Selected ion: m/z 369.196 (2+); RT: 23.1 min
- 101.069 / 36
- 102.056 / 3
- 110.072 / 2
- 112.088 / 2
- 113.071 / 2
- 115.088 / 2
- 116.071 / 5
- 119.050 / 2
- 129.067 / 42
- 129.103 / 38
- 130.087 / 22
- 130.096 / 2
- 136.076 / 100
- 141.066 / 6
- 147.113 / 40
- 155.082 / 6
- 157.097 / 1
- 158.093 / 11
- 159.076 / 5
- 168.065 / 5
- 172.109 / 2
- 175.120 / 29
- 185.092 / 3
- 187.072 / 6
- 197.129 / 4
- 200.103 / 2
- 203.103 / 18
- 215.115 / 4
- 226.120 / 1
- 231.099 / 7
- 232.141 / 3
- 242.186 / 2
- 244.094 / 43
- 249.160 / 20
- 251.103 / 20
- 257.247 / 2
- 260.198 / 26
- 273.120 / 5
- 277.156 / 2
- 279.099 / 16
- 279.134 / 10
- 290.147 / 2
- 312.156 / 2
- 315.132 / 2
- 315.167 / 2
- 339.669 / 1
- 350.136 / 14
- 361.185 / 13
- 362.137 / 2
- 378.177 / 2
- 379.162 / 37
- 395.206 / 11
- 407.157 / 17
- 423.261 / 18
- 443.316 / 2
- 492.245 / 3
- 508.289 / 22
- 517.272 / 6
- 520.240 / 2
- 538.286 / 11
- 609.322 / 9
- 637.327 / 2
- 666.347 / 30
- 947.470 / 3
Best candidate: AGADYIK, confident
PTMs: none
Calculated monoisotopic mass: 736.3756 Da
Explained intensity: 68%
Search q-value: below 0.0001
Measured neutral mass: 736.377 Da
Stretches of unproven order: none
Labelled peaks:
101.069	a2
129.067	b2
129.103	y1-H2O
130.087	y1-NH3
136.076	immonium Y
147.113	y1
159.076	int AD-CO
172.109	a3
187.072	int AD
200.103	b3
242.186	y2-H2O
244.094	int GAD
249.160	int YI-CO
251.103	int DY-CO
260.198	y2
277.156	int YI
279.099	int DY
315.132	b4
350.136	int ADY
407.157	int GADY
423.261	y3
538.286	y4
609.322	y5
666.347	y6

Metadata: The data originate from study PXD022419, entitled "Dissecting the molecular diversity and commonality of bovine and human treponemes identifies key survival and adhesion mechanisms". Recorded for this sample: material: cell pellet. Enzyme used for proteolysis: trypsin. Instrument used: Q Exactive.